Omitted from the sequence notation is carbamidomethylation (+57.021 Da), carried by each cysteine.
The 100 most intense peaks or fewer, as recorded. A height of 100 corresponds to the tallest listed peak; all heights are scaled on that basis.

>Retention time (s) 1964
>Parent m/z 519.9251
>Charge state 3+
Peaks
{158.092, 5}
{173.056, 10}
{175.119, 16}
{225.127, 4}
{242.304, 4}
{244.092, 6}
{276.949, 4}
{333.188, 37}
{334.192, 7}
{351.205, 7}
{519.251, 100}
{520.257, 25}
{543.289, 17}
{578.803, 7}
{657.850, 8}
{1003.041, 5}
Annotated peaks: y1 +R at 175.119; y6++ at 351.205; y10++ at 543.289; y11++ +A at 578.803; y13++ +GT at 657.850; b2 +DG at 173.056; b3 +A at 244.092; y1-NH3 at 158.092
Suggested sequence: DGAGTAPTADDAALRR [probable]
Formula: C62H104N22O25
Share of listed intensity explained: 29%
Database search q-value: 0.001
Precursor neutral mass: 1556.753 Da

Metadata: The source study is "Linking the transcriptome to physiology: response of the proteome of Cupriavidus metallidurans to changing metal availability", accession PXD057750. Organism: Cupriavidus metallidurans CH34. The sample: medium: Tris-buffered mineral salt medium with sodium gluconate. Enzyme: trypsin. Instrument: Orbitrap Exploris 480; fragmentation: HCD.